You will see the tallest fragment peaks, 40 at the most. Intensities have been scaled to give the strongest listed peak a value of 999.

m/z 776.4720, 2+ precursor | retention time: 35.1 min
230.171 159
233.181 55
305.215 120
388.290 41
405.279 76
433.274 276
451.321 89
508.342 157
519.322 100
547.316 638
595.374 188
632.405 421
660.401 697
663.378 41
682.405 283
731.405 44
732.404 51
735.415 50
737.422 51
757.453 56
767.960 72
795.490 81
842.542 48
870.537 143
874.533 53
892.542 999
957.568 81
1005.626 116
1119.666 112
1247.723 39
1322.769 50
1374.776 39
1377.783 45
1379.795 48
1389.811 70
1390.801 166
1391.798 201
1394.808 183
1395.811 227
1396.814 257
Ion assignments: 451.321 [y1+] | 508.342 [y2+] | 595.374 [y3+] | 682.405 [y4+] | 795.490 [y5+] | 892.542 [y6+] | 1005.626 [y7+] | 1119.666 [y8+] | 433.274 [b1+] | 547.316 [b2+] | 660.401 [b3+] | 757.453 [b4+] | 870.537 [b5+] | 957.568 [b6+] | 874.533 [y6-H2O+] | 405.279 [a1+] | 519.322 [a2+] | 632.405 [a3+] | 842.542 [a5+] | 767.960 [parent-NH3++] | 305.215 [cleaved tag]
Suggested sequence: [TMTpro]-QNLPLSSGK[TMTpro] [99%]
Molecular formula: C56[13C]14H120N14[15N]4O20; Precursor error: +1.1 ppm; Source protein: 3-mercaptopyruvate sulfurtransferase (MPST, P25325); Location: 138-146

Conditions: This one is from Homo sapiens. Conditions of this sample: material: cells. The peptides come from proteins digested with trypsin. Fragmented using HCD.